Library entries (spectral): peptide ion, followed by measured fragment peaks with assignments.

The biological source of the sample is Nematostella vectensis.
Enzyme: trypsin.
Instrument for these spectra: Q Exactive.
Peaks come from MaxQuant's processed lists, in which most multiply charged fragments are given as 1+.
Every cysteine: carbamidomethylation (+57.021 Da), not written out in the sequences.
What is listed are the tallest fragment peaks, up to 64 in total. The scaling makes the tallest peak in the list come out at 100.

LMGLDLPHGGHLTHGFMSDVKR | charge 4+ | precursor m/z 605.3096
169.1338 | 48
171.1130 | 6 internal GL
175.1191 | 11 y1
183.1496 | 7 internal LP-CO
187.1441 | 6 internal LT-CO
211.1444 | 5 internal LP
215.1391 | 7 internal LT
217.1368 | 29 a2
231.1107 | 3
233.1302 | 5
235.1223 | 4
243.1318 | 4
245.1315 | 6 b2
248.1376 | 4
272.1713 | 10
286.1396 | 21 internal GLD
291.1637 | 4
302.1506 | 4 b3
373.1505 | 14
402.2818 | 7 y3
417.1751 | 5
500.2723 | 3
560.2792 | 7 y15+++
587.2816 | 5
630.3152 | 4 y17+++
681.3419 | 8
708.3552 | 26
716.4421 | 4
719.8742 | 6
720.3679 | 6
732.3552 | 6
735.3632 | 6
753.3870 | 4
780.4183 | 4
845.4306 | 4
852.4488 | 4
882.4331 | 7 y7
889.9305 | 4
935.4826 | 9
936.4579 | 4 y17-NH3++
939.4722 | 22 y8
946.5195 | 5
947.5465 | 6
948.5468 | 7
966.4905 | 6
967.4866 | 6
999.5462 | 28
1002.4969 | 5 y18++
1002.9780 | 4
1076.5286 | 10 y9
1096.5999 | 48
1192.5968 | 25
1509.7618 | 5
1541.7563 | 17 y14
1678.8181 | 18 y15
1740.8224 | 4
1757.8311 | 9
1757.8464 | 6 y16-H2O
1775.8705 | 100 y16
1816.8469 | 24
2003.9567 | 11 y18
2117.0437 | 5 y19
2174.0886 | 66 y20
2305.1252 | 26 y21
Estimated probability: 0.99

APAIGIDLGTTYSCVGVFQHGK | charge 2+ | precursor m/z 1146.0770
169.0974 | 13 b2
240.1342 | 18 b3
252.0618 | 1
282.1814 | 6 internal PAI
286.1402 | 1 internal GID
297.1550 | 4
325.2232 | 13 a4
339.2016 | 4 internal PAIG
341.1931 | 13 y3
353.2179 | 9 b4
382.2448 | 2 a5
399.2248 | 5 internal IGID
410.2390 | 9 b5
421.2804 | 1
424.2955 | 2
451.2418 | 2 y4-H2O
452.2287 | 1 y4-NH3
452.2871 | 3 internal PAIGI
469.2526 | 5 y4
478.3062 | 1
495.3287 | 11 a6
523.3240 | 9 b6
549.3024 | 1
567.3136 | 6 internal PAIGID
616.3193 | 17 y5
638.3501 | 18 b7
723.4396 | 3 a8
751.4360 | 5 b8
772.4089 | 17 y7
808.4525 | 1 b9
827.4093 | 1 y15++
871.4709 | 6 y8
891.4866 | 1 b10-H2O
974.5316 | 1
992.5337 | 1 b11-H2O
1027.5112 | 4
1031.5024 | 6 y9
1094.0831 | 1
1102.0515 | 1 y21-NH3++
1111.5693 | 4
1118.5392 | 17 y10
1120.5360 | 1
1281.5988 | 15 y11
1382.6442 | 16 y12
1429.8502 | 37
1431.8271 | 1
1483.6942 | 9 y13
1522.7009 | 4 y14-H2O
1540.7227 | 39 y14
1653.8130 | 12 y15
1654.7888 | 13
1750.8173 | 1 y16-H2O
1752.8386 | 1
1768.8335 | 39 y16
1822.9238 | 1 b18
1881.9059 | 5 y17
1938.9423 | 26 y18
1940.9331 | 5
2052.0166 | 7 y19
2123.0493 | 2 y20
2220.1016 | 5 y21
2255.1152 | 4
2273.1208 | 23
2291.1479 | 100 prec
Estimated probability: 0.99

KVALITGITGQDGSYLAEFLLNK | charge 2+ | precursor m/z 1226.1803
185.1282 | 4 internal AL
197.1649 | 11
200.1758 | 4 a2
227.1023 | 10
242.1873 | 4
261.1561 | 27 y2
284.1968 | 4 internal VAL
298.1397 | 14
298.2127 | 4 internal ALI
299.2059 | 5 b3
374.2402 | 16 y3
384.2971 | 5 a4
412.2927 | 12 b4
487.3242 | 12 y4
497.3803 | 16 a5
525.3756 | 37 b5
569.3637 | 7
598.4286 | 4 a6
602.3441 | 5
608.4122 | 4 b6-H2O
614.3890 | 11
626.4222 | 20 b6
634.3917 | 19 y5
671.4121 | 21
683.4455 | 5 b7
763.4340 | 18 y6
796.5305 | 45 b8
834.4681 | 18 y7
897.5711 | 18 b9
909.4839 | 10 b18++
981.5443 | 4
1065.5654 | 5
1082.6648 | 4 b11
1157.6455 | 4
1190.6278 | 4
1197.6780 | 16 b12
1217.1160 | 12
1254.6770 | 31 y11
1262.1503 | 4
1293.2045 | 4
1293.6952 | 12
1310.4594 | 9
1349.7189 | 11
1369.7092 | 11 y12
1479.7068 | 5
1480.7356 | 4 y13-NH3
1553.7581 | 3
1554.7896 | 39 y14
1617.8937 | 5 b16
1655.8210 | 63 y15
1688.9131 | 11 b17
1747.6222 | 4
1768.9315 | 5 y16
1769.9103 | 5
1825.9351 | 43 y17
1926.9784 | 39 y18
1965.0542 | 5 b19
2040.0653 | 10 y19
2079.0903 | 5
2192.2437 | 4
2286.2332 | 13
2433.3096 | 28
2539.3396 | 100
2698.4722 | 18
Estimated probability: 0.99

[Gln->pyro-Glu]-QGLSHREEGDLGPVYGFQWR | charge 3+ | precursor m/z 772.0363
169.1337 | 13 internal PV-CO
175.1191 | 5 y1
197.1284 | 6 internal PV
211.1440 | 2
226.1546 | 2
233.1649 | 2
254.1502 | 4 a3
256.1658 | 4
355.2336 | 3
361.1913 | 3
369.2504 | 1
489.2487 | 3
525.2294 | 3
531.2861 | 3
539.3539 | 1
636.3237 | 7 y4
642.3102 | 2
646.3137 | 3
662.3353 | 2 b6
693.3456 | 43 y5
714.8632 | 2
759.3998 | 1
791.3806 | 2 b7
816.4205 | 8
840.3911 | 2
856.4083 | 67 y6
892.4261 | 1 a8
894.4027 | 1
920.4210 | 6 b8
944.4792 | 3
955.4774 | 15 y7
964.9463 | 2 y16-NH3++
977.4429 | 4 b9
994.4741 | 4
1017.5335 | 2
1020.4645 | 2
1020.4882 | 2
1045.5148 | 2
1052.5305 | 42 y8
1074.4594 | 5 b10-H2O
1074.4674 | 2
1092.4701 | 100 b10
1109.5515 | 26 y9
1146.5710 | 2
1159.5447 | 2
1177.5597 | 4 a11
1205.5531 | 26 b11
1218.5839 | 3
1222.6328 | 5 y10
1234.5824 | 3 a12
1244.5620 | 12 b12-H2O
1247.6195 | 3
1262.5750 | 85 b12
1359.6263 | 24 b13
1412.6954 | 2
1430.7012 | 16 a14
1458.6927 | 14 b14
1458.7032 | 3
1524.8040 | 3
1541.7972 | 7
1544.8082 | 2
1808.8623 | 3 y15
1945.9310 | 2 y16
2296.0891 | 2
Estimated probability: 0.99

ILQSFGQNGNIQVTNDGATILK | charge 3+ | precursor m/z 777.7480
199.1077 | 22
199.1806 | 18 a2
200.1393 | 6
216.0974 | 5
227.1026 | 53
227.1749 | 14 b2
228.1344 | 5
240.1341 | 4
242.1501 | 15
244.1297 | 5
257.1607 | 5
258.1450 | 6
260.1972 | 9 y2
262.1187 | 4
275.1707 | 9
286.1139 | 4 internal NGN
330.1816 | 4
333.1559 | 8 internal FGQ
340.1866 | 22
355.2337 | 14 b3
373.2801 | 7 y3
401.1674 | 11
442.2653 | 9 b4
474.3298 | 9 y4
475.2862 | 14
514.2500 | 5
571.3192 | 10 b5-H2O
584.2812 | 6
589.3331 | 4 b5
590.2910 | 4
602.3873 | 22 y6
604.3282 | 7
655.3119 | 4
703.3726 | 6
717.4138 | 14 y7
752.4155 | 6
768.3807 | 4
769.3716 | 5
774.4121 | 5 b7
831.4562 | 28 y8
882.4343 | 20
929.4094 | 8
932.5040 | 78 y9
945.4867 | 5 b9
946.4475 | 4
983.4819 | 17
1014.5294 | 4
1022.5002 | 4
1024.4792 | 5
1031.5717 | 56 y10
1040.5055 | 88
1059.5211 | 17 b10
1135.5774 | 6
1142.6049 | 17 y11-NH3
1153.5916 | 54
1159.6293 | 28 y11
1172.6071 | 15 b11
1272.7167 | 5 y12
1282.6381 | 17
1361.6732 | 30
1379.6864 | 100
1500.7889 | 17 b14
1553.7667 | 17
1597.8524 | 41
Estimated probability: 0.99

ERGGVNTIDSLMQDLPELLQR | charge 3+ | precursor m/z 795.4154
173.1284 | 8 internal SL-CO
175.1195 | 7 y1
187.1435 | 7
201.1231 | 5 internal SL
233.4502 | 4
245.1272 | 4
253.5298 | 6
260.1052 | 4 internal MQ
268.9099 | 5
285.7562 | 4
346.1780 | 4
375.1349 | 5 internal MQD
378.2245 | 8 y6++
396.1819 | 4
416.2605 | 7 y3
477.1975 | 6
515.2536 | 7 b10++
529.3466 | 9 y4
658.3950 | 5 y5
697.3261 | 6 b7-NH3
703.3664 | 8
714.3516 | 7 b7
755.4406 | 100 y6
759.3669 | 5
779.9525 | 9
780.4480 | 23
783.4405 | 6
786.3925 | 7
863.4944 | 7
868.5147 | 26 y7
878.4335 | 7
887.4759 | 6
910.3793 | 6
942.4692 | 7 b9
983.5372 | 20 y8
991.9750 | 6
1011.4866 | 18 b10-H2O
1012.5103 | 6 y18-H2O++
1026.5509 | 10
1029.4945 | 9 b10
1111.6017 | 16 y9
1112.5901 | 16
1142.5637 | 18 b11
1242.6484 | 8 y10
1536.6396 | 22
Estimated probability: 0.99